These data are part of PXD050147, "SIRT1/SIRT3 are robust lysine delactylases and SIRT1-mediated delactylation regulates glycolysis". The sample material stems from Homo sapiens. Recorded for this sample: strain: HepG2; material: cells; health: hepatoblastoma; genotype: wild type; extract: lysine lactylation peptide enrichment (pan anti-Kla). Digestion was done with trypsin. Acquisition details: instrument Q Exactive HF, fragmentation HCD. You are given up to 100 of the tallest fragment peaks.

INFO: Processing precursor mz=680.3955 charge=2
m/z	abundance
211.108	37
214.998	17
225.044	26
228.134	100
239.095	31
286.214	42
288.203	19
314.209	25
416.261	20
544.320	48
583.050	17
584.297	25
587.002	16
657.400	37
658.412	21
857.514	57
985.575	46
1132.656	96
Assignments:
288.203,y2 +LR
416.261,y3 +Q
544.320,y4 +Q
657.400,y5 +L
857.514,y6 +K(lac)
985.575,y7 +Q
1132.656,y8 +F
228.134,b2 +VQ
211.108,b2-NH3
286.214,internal-K(lac)L-CO
314.209,internal-K(lac)L
Assignment: VQFQK(lac)LQQLR
How sure: 0.90
Backbone bonds with an ion: 7 of 9
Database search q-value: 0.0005
Source protein: CREB-regulated transcription coactivator 3 (CRTC3, Q6UUV7)
Location: 45-54
Species: Homo sapiens
Order taken from the database: V1-Q2, L9-R10